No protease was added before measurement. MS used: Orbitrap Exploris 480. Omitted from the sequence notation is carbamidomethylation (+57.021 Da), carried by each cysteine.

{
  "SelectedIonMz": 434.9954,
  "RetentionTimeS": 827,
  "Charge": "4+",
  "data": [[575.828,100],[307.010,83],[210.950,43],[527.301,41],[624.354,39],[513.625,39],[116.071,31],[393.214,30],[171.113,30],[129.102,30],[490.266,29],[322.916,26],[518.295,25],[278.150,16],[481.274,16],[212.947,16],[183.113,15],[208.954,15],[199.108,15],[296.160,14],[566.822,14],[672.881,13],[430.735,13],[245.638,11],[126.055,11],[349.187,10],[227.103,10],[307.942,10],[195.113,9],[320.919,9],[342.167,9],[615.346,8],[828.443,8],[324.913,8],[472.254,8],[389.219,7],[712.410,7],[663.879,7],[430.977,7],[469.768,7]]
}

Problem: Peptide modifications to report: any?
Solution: No modification to report.

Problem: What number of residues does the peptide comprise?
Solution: Number of residues: 16.

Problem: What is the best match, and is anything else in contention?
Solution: TPPPPPPPKKETKPEP 99%

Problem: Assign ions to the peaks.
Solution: 116.071: y1, 171.113: a2, 195.113: internal-PP, 199.108: b2, 227.103: y2-18, 278.150: b3-18, 296.160: b3, 342.167: y3, 389.219: internal-PPPP, 393.214: b4, 430.735: parent-17^4, 469.768: y8-18^2, 472.254: b5-18, 481.274: y13^3, 490.266: b5, 513.625: y14^3, 518.295: y9-18^2, 527.301: y9^2, 566.822: y10-18^2, 575.828: y10^2, 615.346: y11-18^2, 624.354: y11^2, 663.879: y12-18^2, 672.881: y12^2, 828.443: y7

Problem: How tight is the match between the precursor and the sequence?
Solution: m/z calculated: 434.9950. Resulting error: +0.9 ppm.

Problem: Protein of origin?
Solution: Stress-induced-phosphoprotein 1 (STIP1, P31948), residues 198 to 213.

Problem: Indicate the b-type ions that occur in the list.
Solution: b2, b3, b4 and b5.

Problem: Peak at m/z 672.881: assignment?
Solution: m/z 672.881 corresponds to y12^2, i.e. the last 12 residues (PPPPKKETKPEP), charge 2+.